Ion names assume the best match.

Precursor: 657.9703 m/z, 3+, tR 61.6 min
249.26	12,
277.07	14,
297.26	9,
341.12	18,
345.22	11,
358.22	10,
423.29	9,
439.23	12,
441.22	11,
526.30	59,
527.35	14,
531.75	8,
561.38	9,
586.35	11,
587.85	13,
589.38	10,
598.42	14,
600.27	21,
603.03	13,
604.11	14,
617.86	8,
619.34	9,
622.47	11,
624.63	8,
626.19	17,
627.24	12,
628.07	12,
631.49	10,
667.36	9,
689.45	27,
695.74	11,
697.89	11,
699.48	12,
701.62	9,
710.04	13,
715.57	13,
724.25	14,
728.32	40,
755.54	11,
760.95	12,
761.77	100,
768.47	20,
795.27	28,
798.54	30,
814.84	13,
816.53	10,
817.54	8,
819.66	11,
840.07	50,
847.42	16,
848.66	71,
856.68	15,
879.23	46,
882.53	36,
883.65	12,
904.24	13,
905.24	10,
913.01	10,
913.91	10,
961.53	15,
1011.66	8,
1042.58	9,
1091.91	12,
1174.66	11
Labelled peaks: {"y3": 439.23, "y4": 526.30, "y6": 768.47, "y7": 882.53, "y8": 1011.66, "y9": 1174.66, "y9^2+": 587.85, "y14^2+": 848.66, "y15^2+": 913.01, "b5": 586.35, "b6": 699.48, "b7": 798.54, "b8": 961.53, "b10^2+": 603.03, "b11^2+": 667.36, "b12^2+": 724.25, "a2": 249.26, "y4 13C": 527.35, "y7 13C": 883.65}
Candidate peptides:
* FEGDHIVYENEISYEK, confident, 99%
Mods: none | Share of listed intensity explained: 34% | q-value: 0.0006 | Taxon: Gallus gallus | Neutral mass: 1970.889 Da | Order taken from the database: G3-H5, Y14-K16

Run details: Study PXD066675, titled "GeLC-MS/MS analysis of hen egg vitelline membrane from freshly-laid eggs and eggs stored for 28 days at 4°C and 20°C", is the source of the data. Source organism: Gallus gallus. Experimental condition: strain: Lohmann Tradition laying hens; material: egg vitelline membrane; time: 28 days storage; treatment: storage at 4 °C. The protein sample was treated with trypsin for digestion. The measurements were made on LTQ Orbitrap Velos. The fragment scans are low resolution (about ±0.5 m/z).